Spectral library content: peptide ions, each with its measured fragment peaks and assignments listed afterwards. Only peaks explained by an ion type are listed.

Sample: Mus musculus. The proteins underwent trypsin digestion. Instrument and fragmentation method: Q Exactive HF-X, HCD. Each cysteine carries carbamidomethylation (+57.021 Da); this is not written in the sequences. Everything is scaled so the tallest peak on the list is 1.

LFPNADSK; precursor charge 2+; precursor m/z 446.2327
120.081 0.85 [Imm-F]
129.103 0.39 [y1-H2O]
130.087 0.06 [y1-NH3]
147.113 0.12 [y1]
158.093 0.05 [int. NA-CO]
186.087 0.07 [int. NA]
187.072 0.04 [int. AD]
212.103 0.12 [int. PN]
233.165 0.82 [a2]
234.145 0.27 [y2]
261.159 0.12 [b2]
283.141 0.06 [int. PNA]
316.156 0.33 [y6++]
349.173 0.06 [y3]
398.168 0.29 [int. PNAD]
420.209 0.10 [y4]
485.199 0.05 [int. PNADS]
534.250 0.14 [y5]
613.295 0.07 [y6-H2O]
631.305 1.00 [y6]
778.376 0.04 [y7]
ID confidence: 99%

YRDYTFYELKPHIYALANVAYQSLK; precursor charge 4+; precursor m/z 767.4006
102.056 0.06 [Imm-E]
110.072 0.06 [Imm-H]
120.081 0.36 [Imm-F]
129.103 0.19 [y1-H2O]
136.076 0.63 [Imm-Y]
147.113 0.10 [y1]
185.129 0.06 [int. AL]
186.088 0.09 [int. AN]
186.124 0.10 [int. NV-CO]
214.119 0.06 [int. NV]
235.117 0.10 [int. PH]
347.229 0.15 [y3]
348.191 0.06 [int. IYA]
475.289 0.14 [y4]
538.597 0.14 [b12+++]
538.931 0.16 [b12+++ iso1]
569.748 0.06 [b8++]
576.293 0.15 [b13+++]
582.302 0.06 [int. PHIYA]
630.647 0.29 [b14+++]
638.352 0.44 [y5]
654.325 0.66 [b15+++]
692.021 0.10 [b16+++]
692.354 0.15 [b16+++ iso1]
699.309 0.11 [b5]
709.389 1.00 [y6]
753.714 0.15 [b18+++]
807.393 0.72 [b12++]
846.379 0.26 [b6]
863.933 0.33 [b13++]
905.478 0.06 [y8-NH3]
922.501 0.51 [y8]
976.515 0.08 [y9-NH3]
980.985 0.29 [b15++]
993.537 0.35 [y9]
1037.529 0.18 [b16++]
1073.045 0.21 [b17++]
1106.619 0.09 [y10]
1130.073 0.26 [b18++]
1138.483 0.14 [b8]
1177.665 0.10 [y11]
1251.578 0.11 [b9]
ID confidence: 99%